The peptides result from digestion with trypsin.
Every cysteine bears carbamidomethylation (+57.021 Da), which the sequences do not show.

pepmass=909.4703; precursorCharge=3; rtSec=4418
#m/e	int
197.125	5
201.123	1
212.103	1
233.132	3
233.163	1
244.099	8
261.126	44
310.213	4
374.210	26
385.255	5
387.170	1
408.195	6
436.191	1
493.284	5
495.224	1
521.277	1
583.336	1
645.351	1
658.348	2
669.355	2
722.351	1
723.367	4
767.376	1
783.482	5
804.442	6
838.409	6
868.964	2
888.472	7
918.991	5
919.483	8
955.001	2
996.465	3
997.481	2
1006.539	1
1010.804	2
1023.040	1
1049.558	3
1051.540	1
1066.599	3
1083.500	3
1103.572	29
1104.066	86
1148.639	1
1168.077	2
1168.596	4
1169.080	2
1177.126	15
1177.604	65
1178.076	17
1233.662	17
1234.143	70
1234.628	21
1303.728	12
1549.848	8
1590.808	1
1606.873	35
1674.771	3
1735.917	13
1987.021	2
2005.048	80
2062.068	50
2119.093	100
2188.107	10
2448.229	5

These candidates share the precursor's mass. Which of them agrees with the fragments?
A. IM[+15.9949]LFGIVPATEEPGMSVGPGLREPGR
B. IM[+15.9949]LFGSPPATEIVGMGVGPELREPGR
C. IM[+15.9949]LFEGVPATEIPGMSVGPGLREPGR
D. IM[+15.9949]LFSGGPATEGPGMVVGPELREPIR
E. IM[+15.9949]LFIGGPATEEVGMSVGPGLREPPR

It's D: IM[+15.9949]LFSGGPATEGPGMVVGPELREPIR.

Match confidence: very high, 99%
Peak identities: 212.103 int(GGP), 233.132 a2, 261.126 b2, 310.213 b3-CH4SO, 374.210 b3, 385.255 y3, 408.195 int(M[+15.9949]LF), 493.284 a4, 495.224 int(M[+15.9949]LFS), 521.277 b4, 583.336 y10++, 722.351 b7, 783.482 y6, 918.991 y17++, 1051.540 y21-NH3++, 1066.599 y9, 1103.572 y22++, 1148.639 y10-NH3, 1168.596 y23-NH3++, 1549.848 y14, 1606.873 y15, 1735.917 y16, 2005.048 y19, 2062.068 y20, 2119.093 y21, 2188.107 y22-H2O